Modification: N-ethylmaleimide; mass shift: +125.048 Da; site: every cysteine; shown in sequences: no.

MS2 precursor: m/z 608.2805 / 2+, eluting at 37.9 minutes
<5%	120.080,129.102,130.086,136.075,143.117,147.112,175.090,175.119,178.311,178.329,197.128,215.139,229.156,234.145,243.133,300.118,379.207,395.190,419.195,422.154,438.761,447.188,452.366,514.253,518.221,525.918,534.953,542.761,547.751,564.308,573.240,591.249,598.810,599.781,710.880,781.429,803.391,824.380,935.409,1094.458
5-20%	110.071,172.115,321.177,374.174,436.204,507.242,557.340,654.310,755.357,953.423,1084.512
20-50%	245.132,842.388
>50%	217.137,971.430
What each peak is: 147.112 [y1], 234.145 [y2], 321.177 [y3], 436.204 [y4], 507.242 [y5], 654.310 [y6], 755.357 [y7], 842.388 [y8], 971.430 [y9], 1084.512 [y10], 542.761 [y10^2+], 245.132 [b2], 374.174 [b3], 129.102 [y1-18], 130.086 [y1-17], 824.380 [y8-18], 953.423 [y9-18], 217.137 [a2], 215.139 [internal IE-28], 243.133 [internal IE], 120.080 [imm(F)]
Peptide matches:
* MIESTFADSSK, probability 0.99
Modifications: none
Molecular formula: C51H82N12O20S
Monoisotopic mass: 1214.5489 Da
Share of listed intensity explained: 81%
Measured neutral mass: 1214.546 Da
Termini: one end was not made by the enzyme

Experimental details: The study's record names Yarrowia lipolytica and Rhodotorula toruloides. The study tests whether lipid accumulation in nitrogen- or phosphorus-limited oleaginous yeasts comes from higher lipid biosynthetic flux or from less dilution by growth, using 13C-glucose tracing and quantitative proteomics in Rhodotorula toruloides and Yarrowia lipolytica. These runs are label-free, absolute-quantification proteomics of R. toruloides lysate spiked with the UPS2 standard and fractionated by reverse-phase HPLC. Digestion: trypsin. Spectra were acquired by HCD fragmentation.